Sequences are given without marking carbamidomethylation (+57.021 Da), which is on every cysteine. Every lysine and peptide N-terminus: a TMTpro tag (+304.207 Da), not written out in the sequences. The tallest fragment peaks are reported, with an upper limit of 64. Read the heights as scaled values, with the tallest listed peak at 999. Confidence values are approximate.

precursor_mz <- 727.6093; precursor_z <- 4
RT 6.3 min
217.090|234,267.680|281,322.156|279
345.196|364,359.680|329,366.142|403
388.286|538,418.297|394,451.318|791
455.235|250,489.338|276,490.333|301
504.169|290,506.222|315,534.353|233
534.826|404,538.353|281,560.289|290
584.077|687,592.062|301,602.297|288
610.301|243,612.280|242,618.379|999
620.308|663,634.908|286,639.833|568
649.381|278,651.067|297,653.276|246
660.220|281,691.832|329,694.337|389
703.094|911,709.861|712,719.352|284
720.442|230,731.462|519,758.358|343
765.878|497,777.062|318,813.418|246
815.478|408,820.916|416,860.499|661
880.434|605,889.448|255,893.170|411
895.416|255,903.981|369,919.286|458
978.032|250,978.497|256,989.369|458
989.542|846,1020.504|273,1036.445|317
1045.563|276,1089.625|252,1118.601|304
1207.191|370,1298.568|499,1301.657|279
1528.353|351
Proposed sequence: IAELEEEQSQGSTTNSDWM(ox)K (confidence 0.90)
PTMs: oxidation on M19 | Calculated monoisotopic mass: 2906.4101 Da | Matched intensity: 21% | Bonds covered: 8 of 19 | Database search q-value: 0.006 | From protein: Microtubule-associated protein 1B (MAP1B, P46821) | Precursor neutral mass: 2906.408 Da | Order not fixed by the main ion series: Q8-M19
Matched peaks: {"418.30": "b1", "451.32": "y1", "489.34": "b2", "534.35": "y2-CH4SO", "618.38": "b3", "731.46": "b4", "860.50": "b5", "895.42": "y13^2", "989.54": "b6", "1118.60": "b7"}

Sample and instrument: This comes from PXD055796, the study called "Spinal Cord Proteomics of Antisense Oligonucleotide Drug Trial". Organism of origin: Homo sapiens. Conditions of this sample: run type: fraction series; material: spinal cord tissue; extract: high-pH reversed-phase peptide fraction; fraction: 49. Proteins were cut into peptides with trypsin. Peptides were fragmented with HCD and the spectra were recorded on Orbitrap Astral.